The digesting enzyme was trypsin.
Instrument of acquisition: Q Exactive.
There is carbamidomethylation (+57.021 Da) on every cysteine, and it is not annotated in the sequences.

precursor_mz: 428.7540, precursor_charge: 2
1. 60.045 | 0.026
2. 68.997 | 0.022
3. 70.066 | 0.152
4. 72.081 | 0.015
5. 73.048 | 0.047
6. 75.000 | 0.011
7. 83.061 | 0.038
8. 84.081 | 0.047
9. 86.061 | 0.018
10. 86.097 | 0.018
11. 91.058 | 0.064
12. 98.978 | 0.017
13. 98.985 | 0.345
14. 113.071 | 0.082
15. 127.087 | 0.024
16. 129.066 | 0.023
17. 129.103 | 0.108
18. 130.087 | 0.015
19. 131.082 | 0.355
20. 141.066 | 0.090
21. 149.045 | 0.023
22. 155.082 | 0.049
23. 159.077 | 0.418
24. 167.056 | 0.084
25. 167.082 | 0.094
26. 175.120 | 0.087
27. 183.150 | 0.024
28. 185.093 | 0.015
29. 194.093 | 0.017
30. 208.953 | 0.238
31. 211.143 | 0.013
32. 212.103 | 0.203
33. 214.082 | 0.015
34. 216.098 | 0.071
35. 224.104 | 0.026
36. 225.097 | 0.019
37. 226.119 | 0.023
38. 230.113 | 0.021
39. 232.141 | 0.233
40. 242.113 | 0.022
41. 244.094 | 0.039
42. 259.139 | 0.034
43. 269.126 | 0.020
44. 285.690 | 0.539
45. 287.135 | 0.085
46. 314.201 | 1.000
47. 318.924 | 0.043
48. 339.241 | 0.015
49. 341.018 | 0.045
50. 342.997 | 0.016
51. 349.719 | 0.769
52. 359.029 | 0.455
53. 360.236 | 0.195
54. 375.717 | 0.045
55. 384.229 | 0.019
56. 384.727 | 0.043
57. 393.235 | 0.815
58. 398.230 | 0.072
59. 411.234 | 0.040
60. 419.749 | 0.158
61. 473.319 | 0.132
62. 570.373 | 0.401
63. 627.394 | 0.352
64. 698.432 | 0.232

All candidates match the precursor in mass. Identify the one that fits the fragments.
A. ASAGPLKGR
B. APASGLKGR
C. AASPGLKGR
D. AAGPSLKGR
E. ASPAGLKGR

Best fit: A

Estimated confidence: confident
Assignments: [(314.201, "y6 2+"), (393.235, "y8 2+"), (349.719, "y7 2+"), (285.690, "y5 2+"), (159.077, "b2"), (570.373, "y5"), (131.082, "a2"), (627.394, "y6"), (232.141, "y2"), (698.432, "y7"), (212.103, "b3-H2O"), (360.236, "y3"), (419.749, "precursor-H2O 2+"), (70.066, "Imm-P"), (473.319, "y4"), (141.066, "b2-H2O"), (175.120, "y1"), (287.135, "b4"), (216.098, "internal SAG"), (155.082, "internal GP"), (84.081, "Imm-K-NH3"), (259.139, "a4"), (60.045, "Imm-S"), (127.087, "internal GP-CO"), (183.150, "internal PL-CO"), (129.066, "internal AG"), (226.119, "internal AGP"), (230.113, "b3"), (269.126, "b4-H2O"), (384.229, "y8-H2O 2+"), (86.097, "Imm-L/I"), (339.241, "internal PLK"), (211.143, "internal PL")]